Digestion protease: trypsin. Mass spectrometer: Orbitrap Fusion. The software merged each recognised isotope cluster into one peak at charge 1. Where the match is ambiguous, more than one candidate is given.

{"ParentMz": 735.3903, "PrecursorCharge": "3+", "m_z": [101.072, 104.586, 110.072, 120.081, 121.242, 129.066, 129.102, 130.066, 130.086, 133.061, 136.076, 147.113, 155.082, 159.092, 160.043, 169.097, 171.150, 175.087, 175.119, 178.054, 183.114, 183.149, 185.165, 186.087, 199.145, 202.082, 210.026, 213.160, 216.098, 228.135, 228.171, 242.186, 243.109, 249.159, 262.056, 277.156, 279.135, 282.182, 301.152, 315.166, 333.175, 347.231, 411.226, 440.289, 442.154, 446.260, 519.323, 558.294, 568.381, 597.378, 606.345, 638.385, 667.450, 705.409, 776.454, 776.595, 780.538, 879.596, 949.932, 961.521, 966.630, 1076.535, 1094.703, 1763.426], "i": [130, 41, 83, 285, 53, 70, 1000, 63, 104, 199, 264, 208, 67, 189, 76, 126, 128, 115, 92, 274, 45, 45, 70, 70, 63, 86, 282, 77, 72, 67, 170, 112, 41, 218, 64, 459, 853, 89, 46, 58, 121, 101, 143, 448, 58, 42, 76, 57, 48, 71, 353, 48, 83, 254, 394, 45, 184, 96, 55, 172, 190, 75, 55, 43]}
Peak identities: 147.113 y1+ +K, 347.231 y3+ +SL, 519.323 y5+ +TA, 606.345 y6+ +S, 705.409 y7+ +V, 776.454 y8+ +A, 961.521 y10+ +GQ, 228.171 b2+ +KV, 638.385 b6+, 129.102 y1-H2O+, 130.086 y1-NH3+, 242.186 y2-H2O+, 282.182 PAL internal, 411.226 PALE internal, 558.294 PALEF internal, 101.072 immonium Q, 120.081 immonium F
Top hit: KVPALEFTNQDGQAVSTASLK
How sure: 90%
Modifications: none | Formula: C96H158N26O33 | Cleavages seen: 9 of 20